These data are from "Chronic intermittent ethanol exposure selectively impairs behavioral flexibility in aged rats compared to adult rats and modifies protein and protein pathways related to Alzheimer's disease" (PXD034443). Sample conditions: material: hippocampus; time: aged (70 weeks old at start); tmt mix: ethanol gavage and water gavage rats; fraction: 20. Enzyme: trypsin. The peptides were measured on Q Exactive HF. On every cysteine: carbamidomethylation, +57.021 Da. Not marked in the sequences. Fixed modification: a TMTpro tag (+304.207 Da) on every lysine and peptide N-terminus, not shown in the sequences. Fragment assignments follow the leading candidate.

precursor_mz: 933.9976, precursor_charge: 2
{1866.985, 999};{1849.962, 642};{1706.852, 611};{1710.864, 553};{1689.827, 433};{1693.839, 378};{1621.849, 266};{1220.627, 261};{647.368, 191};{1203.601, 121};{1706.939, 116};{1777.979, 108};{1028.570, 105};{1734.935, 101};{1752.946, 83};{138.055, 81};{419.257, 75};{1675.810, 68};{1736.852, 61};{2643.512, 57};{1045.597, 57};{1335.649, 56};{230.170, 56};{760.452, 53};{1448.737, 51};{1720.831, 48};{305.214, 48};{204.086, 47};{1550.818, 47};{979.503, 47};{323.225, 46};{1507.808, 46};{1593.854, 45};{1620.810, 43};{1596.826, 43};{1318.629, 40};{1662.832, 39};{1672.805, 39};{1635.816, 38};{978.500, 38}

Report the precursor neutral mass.
The m/z less the proton mass (1.00728), all multiplied by 2, is 1865.981 Da.

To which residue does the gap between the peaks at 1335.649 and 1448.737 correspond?
Gap: 113.088 | Match: leucine or isoleucine (L/I) | Residue mass: 113.084

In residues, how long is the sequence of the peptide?
A total of 13 residues.

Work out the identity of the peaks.
978.50 -> y8; 1220.63 -> y10 +IE; 1335.65 -> y11 +D; 1448.74 -> y12 +L; 419.26 -> b1 +N; 647.37 -> b3 +LD; 760.45 -> b4 +I; 1045.60 -> b6 +ER; 1507.81 -> b10; 1621.85 -> b11 +N; 1734.94 -> b12 +L; 1203.60 -> y10-NH3; 1318.63 -> y11-NH3; 1028.57 -> b6-NH3; 1593.85 -> a11; 1706.94 -> a12; 1866.99 -> precursor; 305.21 -> cleaved tag; 979.50 -> y8 M+1

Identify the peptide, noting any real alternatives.
NLDIERPTYTNLN
Estimated confidence: 99%

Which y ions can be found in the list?
y8, y10, y11 and y12.

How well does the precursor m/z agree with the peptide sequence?
Theory gives m/z 933.9977; the error is then -0.1 ppm.

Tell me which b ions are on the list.
b1, b3, b4, b6, b10, b11 and b12.